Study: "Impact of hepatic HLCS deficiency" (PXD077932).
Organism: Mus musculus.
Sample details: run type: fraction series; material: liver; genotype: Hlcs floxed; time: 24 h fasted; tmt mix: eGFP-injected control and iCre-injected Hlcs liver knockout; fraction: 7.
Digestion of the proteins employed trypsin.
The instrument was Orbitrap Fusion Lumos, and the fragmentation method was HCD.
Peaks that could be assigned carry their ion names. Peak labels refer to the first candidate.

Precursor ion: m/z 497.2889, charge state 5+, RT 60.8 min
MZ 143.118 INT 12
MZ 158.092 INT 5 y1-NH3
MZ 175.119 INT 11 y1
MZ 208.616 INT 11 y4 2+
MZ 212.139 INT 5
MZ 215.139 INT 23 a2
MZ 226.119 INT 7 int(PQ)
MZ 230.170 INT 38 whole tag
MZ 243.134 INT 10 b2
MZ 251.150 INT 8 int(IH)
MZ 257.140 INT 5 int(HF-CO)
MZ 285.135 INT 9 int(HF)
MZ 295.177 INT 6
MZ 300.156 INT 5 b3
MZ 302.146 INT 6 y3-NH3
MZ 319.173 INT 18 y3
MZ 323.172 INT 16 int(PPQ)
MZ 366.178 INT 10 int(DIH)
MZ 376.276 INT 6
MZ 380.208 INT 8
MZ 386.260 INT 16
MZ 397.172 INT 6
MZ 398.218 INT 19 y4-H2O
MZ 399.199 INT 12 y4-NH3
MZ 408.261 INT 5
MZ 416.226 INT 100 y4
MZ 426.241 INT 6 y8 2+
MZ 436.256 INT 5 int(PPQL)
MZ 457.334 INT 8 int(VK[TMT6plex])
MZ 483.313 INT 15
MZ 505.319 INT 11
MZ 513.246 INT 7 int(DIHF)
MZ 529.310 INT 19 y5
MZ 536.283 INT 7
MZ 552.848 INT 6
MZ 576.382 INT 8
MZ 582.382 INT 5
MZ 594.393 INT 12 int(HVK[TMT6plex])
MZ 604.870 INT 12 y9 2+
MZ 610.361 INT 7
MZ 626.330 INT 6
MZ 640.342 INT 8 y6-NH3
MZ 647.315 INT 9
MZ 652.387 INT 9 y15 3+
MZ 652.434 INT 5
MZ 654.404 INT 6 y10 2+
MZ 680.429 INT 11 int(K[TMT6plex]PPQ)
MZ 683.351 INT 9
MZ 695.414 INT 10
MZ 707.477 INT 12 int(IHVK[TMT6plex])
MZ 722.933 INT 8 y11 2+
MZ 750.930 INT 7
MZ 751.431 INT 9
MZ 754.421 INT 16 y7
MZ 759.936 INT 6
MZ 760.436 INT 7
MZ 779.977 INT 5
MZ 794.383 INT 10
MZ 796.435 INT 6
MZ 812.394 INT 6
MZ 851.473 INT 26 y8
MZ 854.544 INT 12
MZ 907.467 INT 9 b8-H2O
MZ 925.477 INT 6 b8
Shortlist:
  IEGLDIHFIHVK[TMT6plex]PPQLPSGR (confident)
Modifications: a TMT 6/10/11-plex tag on K12 | Molecular formula: C112[13C]4H185N30[15N]O29 | Protein's organism: Mus musculus | Precursor neutral mass: 2481.408 Da | Order not fixed by the main ion series: I1-E2, L4-D5, I6-F8, P14-Q15, S18-G19